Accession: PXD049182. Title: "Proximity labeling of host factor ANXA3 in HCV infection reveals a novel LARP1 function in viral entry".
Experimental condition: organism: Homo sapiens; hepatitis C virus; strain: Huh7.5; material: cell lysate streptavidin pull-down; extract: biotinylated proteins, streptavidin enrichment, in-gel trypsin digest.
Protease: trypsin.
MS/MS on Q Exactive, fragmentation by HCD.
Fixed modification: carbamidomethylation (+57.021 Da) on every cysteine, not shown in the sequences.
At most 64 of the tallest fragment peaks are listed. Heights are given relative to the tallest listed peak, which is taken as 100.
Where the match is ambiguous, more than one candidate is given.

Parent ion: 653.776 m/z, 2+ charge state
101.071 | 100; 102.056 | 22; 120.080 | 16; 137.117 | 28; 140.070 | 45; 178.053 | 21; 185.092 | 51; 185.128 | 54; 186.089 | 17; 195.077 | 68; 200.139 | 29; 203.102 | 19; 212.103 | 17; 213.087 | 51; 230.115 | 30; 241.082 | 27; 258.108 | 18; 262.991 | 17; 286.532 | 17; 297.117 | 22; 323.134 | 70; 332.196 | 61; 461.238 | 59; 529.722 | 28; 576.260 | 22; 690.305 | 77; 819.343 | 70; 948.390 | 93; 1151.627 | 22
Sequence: ETQEENDEFR[Label:13C(6)15N(4)]
Reliability: 99%
Calculated mass: 1305.5349 Da
Explained intensity: 59%
From protein: Cingulin (CGN, Q9P2M7)
Protein positions: 727-736
Precursor neutral mass: 1305.537 Da
Order not shown by the fragments: E1-Q3
Matched peaks:
101.071 | 100 immonium Q; 102.056 | 22 a1; 120.080 | 16 immonium F; 137.117 | 28 n/a; 140.070 | 45 n/a; 178.053 | 21 n/a; 185.092 | 51 n/a; 185.128 | 54 y1; 186.089 | 17 n/a; 195.077 | 68 n/a; 200.139 | 29 n/a; 203.102 | 19 a2; 212.103 | 17 n/a; 213.087 | 51 b2-H2O; 230.115 | 30 n/a; 241.082 | 27 n/a; 258.108 | 18 int QE; 262.991 | 17 n/a; 286.532 | 17 n/a; 297.117 | 22 n/a; 323.134 | 70 n/a; 332.196 | 61 y2; 461.238 | 59 y3; 529.722 | 28 y8-H2O++; 576.260 | 22 y4; 690.305 | 77 y5; 819.343 | 70 y6; 948.390 | 93 y7; 1151.627 | 22 n/a